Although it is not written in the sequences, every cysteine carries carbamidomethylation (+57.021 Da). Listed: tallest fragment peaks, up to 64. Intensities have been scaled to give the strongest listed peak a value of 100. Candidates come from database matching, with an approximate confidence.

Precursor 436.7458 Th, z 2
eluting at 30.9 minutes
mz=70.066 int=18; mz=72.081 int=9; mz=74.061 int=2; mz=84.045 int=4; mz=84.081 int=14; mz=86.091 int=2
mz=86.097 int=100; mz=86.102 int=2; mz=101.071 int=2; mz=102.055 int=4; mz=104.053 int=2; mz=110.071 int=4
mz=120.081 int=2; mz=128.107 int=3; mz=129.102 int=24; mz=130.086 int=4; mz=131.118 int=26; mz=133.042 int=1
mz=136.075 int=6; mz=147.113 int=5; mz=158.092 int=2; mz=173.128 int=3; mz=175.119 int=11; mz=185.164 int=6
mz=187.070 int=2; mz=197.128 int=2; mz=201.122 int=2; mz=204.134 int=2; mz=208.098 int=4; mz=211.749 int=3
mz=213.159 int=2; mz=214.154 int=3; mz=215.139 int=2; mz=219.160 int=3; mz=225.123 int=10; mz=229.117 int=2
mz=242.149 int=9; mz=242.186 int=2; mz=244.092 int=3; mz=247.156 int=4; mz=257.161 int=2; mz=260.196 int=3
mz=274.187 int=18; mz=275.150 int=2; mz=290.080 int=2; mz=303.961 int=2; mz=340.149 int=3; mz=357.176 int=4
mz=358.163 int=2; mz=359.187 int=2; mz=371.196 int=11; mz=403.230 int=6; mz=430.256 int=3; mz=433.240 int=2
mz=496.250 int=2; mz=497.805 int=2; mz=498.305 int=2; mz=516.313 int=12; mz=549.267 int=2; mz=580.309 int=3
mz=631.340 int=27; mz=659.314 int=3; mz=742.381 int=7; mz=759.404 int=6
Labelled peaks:
175.119 → y1 +R
274.187 → y2 +V
403.230 → y3 +E
516.313 → y4 +L
631.340 → y5 +D
759.404 → y6 +Q
242.149 → b2 +LQ
357.176 → b3 +D
158.092 → y1-NH3
257.161 → y2-NH3
498.305 → y4-H2O
371.196 → y6-H2O++
225.123 → b2-NH3
340.149 → b3-NH3
214.154 → a2
201.122 → DL-CO internal
229.117 → DL internal
244.092 → QD internal
358.163 → DLE internal
72.081 → immonium V
84.045 → immonium E-H2O
86.097 → immonium L/I
101.071 → immonium Q
102.055 → immonium E
Best candidate: LQDLEVR, secure
Mods: none; Elemental formula: C37H65N11O13; Calculated monoisotopic mass: 871.4763 Da; Precursor mass error: +0.8 ppm; Share of listed intensity explained: 58%; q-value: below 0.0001; Precursor neutral mass: 871.477 Da

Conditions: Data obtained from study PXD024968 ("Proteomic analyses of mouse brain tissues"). Organism: Mus musculus. The study examines brain proteome changes in a creatine transporter (Slc6a8) knockout mouse model of creatine transporter deficiency and the effect of intranasal dodecyl creatine ester treatment. Label-free proteomics was done on cortex, hippocampus, cerebellum, brain stem and muscle from wild-type, vehicle-treated knockout and treated knockout mice (8 per group). This run set holds vehicle-treated knockout and wild-type mice. Peptides were produced with trypsin as the protease. Run on Q Exactive HF, fragmented with HCD.